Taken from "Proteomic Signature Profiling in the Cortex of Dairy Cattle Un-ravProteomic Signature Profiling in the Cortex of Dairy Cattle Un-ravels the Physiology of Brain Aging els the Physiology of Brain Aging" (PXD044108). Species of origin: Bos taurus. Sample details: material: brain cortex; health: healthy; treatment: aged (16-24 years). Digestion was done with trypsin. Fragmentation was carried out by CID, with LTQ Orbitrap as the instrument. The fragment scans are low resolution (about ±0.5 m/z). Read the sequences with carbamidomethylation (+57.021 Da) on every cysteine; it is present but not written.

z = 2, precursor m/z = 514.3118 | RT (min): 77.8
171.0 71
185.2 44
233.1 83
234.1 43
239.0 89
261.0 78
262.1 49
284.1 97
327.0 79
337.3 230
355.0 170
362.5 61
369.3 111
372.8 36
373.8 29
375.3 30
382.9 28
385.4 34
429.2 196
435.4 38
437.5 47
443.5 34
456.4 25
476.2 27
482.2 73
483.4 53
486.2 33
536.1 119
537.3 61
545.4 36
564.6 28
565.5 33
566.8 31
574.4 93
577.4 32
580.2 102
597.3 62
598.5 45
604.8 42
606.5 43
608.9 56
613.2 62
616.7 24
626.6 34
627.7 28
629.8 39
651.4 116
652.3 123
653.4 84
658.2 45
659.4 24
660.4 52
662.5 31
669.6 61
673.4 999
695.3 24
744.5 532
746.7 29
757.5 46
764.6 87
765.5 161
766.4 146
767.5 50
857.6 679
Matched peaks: y3+ = 375.3, y6+ = 673.4, y7+ = 744.5, b2+ = 185.2, b3+ = 284.1, b4+ = 355.0, y4-NH3+ = 429.2, b4-H2O+ or y6++ = 337.3
Matches:
1. AIVALNALDK	65%
Measured neutral mass: 1026.609 Da